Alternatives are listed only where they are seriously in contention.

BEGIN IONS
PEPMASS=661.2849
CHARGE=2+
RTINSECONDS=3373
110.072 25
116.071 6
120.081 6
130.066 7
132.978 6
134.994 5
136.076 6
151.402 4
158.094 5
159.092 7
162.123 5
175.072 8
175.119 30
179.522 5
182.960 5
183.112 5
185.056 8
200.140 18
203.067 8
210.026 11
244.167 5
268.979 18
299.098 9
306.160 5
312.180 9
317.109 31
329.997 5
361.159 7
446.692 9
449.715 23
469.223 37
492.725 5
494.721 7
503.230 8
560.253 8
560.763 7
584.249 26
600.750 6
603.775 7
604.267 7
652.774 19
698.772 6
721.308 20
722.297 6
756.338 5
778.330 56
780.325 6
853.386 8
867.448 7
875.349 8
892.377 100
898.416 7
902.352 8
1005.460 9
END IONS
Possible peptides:
1) DSNINGHDYMR [99%]
Theoretical neutral mass: 1320.5517 Da
Mass error: +2.7 ppm
Intensity explained: 67%
Backbone bonds with an ion: 10 of 10
Protein match: Kinase D-interacting substrate of 220 kDa (KIDINS220, Q9ULH0)
Position in protein: 825-835
Observed mass: 1320.555 Da
Ions assigned: 175.12 y1+ | 306.16 y2+ | 469.22 y3+ | 584.25 y4+ | 721.31 y5+ | 361.16 y5++ | 778.33 y6+ | 892.38 y7+ | 446.69 y7++ | 1005.46 y8+ | 503.23 y8++ | 560.25 y9++ | 603.78 y10++ | 203.07 b2+ | 317.11 b3+ | 158.09 y1-NH3+ | 875.35 y7-NH3+ | 494.72 y8-NH3++ | 185.06 b2-H2O+ | 299.10 b3-H2O+ | 175.07 a2+ | 652.77 p-NH3++ | 110.07 immonium H | 136.08 immonium Y

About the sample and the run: The sample was sourced from Homo sapiens. Sample details: material: cultured cells; method: SILAC triplex (light, medium, heavy), Q Exactive HCD DDA; mixed cell types: embryonic stem cells, embryonic stem cell-derived MSC, bone marrow-derived MSC; extract: nuclear protein fraction; fraction: 4. Digestion: trypsin. Fragmentation method: HCD.